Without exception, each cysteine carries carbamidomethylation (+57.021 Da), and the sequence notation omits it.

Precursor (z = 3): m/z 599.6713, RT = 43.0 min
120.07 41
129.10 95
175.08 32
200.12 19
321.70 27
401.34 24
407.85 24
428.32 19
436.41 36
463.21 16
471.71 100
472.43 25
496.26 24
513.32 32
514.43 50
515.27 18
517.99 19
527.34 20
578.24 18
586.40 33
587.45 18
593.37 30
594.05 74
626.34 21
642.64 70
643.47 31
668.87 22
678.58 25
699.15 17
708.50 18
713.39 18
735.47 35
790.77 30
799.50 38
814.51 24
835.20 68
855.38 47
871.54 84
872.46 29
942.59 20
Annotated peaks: 471.71 y9^2+, 871.54 y8, 594.05 precursor-H2O^3+, 835.20 y16^2+, 514.43 y4, 855.38 b8, 799.50 y15^2+, 436.41 y8^2+, 735.47 y14^2+, 586.40 y11^2+, 175.08 y1, 513.32 b5, 872.46 y8 iso1, 321.70 y5^2+, 678.58 y13^2+, 401.34 y3, 814.51 y7, 407.85 y7^2+, 496.26 b5-NH3, 626.34 b6, 942.59 y9, 428.32 b8^2+, 200.12 b2, 578.24 b12^2+, 515.27 y4 iso1, 699.15 b14^2+
Candidate peptides: {"KAQNALNDAGGDKILLR": "very strong"}
PTMs: none | Chemical formula: C76H133N25O25 | Monoisotopic mass: 1795.9904 Da | Precursor error: +0.9 ppm | Matched intensity: 67% | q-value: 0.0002 | Protein match: Signal recognition particle protein (ffh, A0ABU5LNY2) | Protein positions: 362-378 | Neutral mass: 1795.992 Da

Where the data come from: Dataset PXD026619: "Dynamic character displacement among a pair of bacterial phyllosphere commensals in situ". Species listed for the study: Rhizobium sp. Leaf68 and Sphingomonas sp. Leaf257. Protease: trypsin. The instrument in this experiment was Orbitrap Fusion; ions were fragmented by HCD. The fragment scans are low resolution (about ±0.5 m/z).